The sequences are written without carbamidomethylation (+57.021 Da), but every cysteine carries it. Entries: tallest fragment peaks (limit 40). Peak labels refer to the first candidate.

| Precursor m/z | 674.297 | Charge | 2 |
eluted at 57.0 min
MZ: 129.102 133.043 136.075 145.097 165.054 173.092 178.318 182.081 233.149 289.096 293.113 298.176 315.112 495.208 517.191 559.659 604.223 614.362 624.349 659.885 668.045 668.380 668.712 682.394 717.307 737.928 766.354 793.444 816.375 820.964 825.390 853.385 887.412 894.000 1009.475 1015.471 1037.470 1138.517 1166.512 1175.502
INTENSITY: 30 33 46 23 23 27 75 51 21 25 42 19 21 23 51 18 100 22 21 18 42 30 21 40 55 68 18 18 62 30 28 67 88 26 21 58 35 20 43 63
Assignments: nothing assigned
Putative peptide: no reliable match

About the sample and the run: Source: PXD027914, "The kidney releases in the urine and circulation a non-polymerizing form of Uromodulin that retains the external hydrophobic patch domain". Species of origin: Homo sapiens. Conditions of this sample: method: Orbitrap Fusion Lumos, chymotrypsin digest, EThcD. enzyme=chymotrypsin. Fragmentation method: HCD.